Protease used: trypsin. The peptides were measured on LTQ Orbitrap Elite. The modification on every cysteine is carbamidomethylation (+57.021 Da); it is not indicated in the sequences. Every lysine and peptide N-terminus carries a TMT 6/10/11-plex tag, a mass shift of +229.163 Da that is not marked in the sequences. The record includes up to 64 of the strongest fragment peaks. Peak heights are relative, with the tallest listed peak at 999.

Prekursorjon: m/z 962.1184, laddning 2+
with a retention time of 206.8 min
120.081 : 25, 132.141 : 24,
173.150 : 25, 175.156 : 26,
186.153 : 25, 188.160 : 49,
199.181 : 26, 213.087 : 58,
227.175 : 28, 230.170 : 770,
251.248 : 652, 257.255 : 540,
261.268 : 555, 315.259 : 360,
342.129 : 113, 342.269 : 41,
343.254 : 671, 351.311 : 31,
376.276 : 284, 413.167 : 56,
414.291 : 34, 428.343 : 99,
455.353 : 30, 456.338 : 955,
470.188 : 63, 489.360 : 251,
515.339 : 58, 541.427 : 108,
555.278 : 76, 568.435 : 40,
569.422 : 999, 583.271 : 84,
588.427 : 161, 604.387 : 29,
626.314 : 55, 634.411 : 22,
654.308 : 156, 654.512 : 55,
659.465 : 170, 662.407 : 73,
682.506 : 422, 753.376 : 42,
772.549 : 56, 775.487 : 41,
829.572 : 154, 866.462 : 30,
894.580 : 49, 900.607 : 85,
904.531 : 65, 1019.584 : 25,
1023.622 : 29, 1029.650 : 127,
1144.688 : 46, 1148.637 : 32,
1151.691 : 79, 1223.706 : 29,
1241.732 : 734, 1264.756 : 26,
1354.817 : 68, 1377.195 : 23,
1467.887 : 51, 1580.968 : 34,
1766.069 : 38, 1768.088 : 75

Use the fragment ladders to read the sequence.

Precursor record: m/z 962.1184 | charge 2+ | neutral mass 1922.222 Da.

y-ion series, C-terminus onward, starting at 19.018 (water plus a proton):
y1 376.276: +357.258 = K(+229.16)
y2 489.360: +113.084 = L/I
y3 588.427: +99.067 = V
y4 659.465: +71.038 = A
y5 772.549: +113.084 = L/I
y6 829.572: +57.023 = G
y7 900.607: +71.035 = A
y8 1029.650: +129.043 = E
y9 1144.688: +115.038 = D
y10 1241.732: +97.044 = P
y11 1354.817: +113.085 = L/I
y12 1467.887: +113.070 = L/I
y13 1580.968: +113.081 = L/I
Step from the final y ion to the whole peptide (MH+): 342.26 = L/I with the terminal +229.16

For the b series, read from the N-terminus and start from a proton (1.007):
b1 343.254: +342.247 = L/I with the terminal +229.16
b2 456.338: +113.084 = L/I
b3 569.422: +113.084 = L/I
b4 682.506: +113.084 = L/I
b6 894.580: +212.074 = a gap, perhaps D + P
b7 1023.622: +129.042 = E
b 1151.691: +128.069 = a gap, perhaps Q, or A + G

The matched sequence, IIIIPDEAGLAVLK, has a theoretical mass of 1922.222 Da. Telling L from I takes more than these masses.

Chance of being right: 0.99
Ions assigned:
mz,ion
199.181,II-28 internal
213.087,PD internal
227.175,II internal
230.170,whole tag
315.259,a1
342.129,PDE internal
343.254,b1
376.276,y1
413.167,PDEA internal
428.343,a2
456.338,b2
470.188,PDEAG internal
489.360,y2
541.427,a3
569.422,b3
583.271,PDEAGL internal
588.427,y3
654.512,a4
659.465,y4
682.506,b4
772.549,y5
829.572,y6
894.580,b6
900.607,y7
1023.622,b7
1029.650,y8
1144.688,y9
1151.691,b9
1223.706,y10-18
1241.732,y10
1354.817,y11
1467.887,y12
1580.968,y13
Likely also present: LATFIETAATAVEK/2 at m/z 962.06, with b2 414.291, b3 515.339, y3 604.387, b4 662.407, b5 775.487, b6 904.531, y9 1148.637